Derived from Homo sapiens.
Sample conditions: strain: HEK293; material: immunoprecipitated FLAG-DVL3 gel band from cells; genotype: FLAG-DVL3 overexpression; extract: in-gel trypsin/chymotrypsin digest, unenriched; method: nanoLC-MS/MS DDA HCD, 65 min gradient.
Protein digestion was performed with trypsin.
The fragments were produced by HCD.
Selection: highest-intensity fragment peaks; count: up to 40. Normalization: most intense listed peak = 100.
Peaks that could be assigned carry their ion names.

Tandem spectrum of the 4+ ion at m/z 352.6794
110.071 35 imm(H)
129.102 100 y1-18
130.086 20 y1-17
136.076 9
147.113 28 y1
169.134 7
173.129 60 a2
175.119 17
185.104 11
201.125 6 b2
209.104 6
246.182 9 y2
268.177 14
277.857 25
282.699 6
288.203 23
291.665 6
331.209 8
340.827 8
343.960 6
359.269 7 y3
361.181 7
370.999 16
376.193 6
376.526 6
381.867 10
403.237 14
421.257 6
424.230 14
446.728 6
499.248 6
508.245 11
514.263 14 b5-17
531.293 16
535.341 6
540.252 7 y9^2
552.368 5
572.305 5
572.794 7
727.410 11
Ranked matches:
1. SLKSDM[Oxidation]M[Oxidation]SHLVK - fairly high, 90%
Matched intensity: 49% | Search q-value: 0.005 | Protein: DNA replication licensing factor MCM5 (MCM5, P33992) | Position in protein: 139-150 | Order not fixed by the main ion series: S1-L2, S4-H9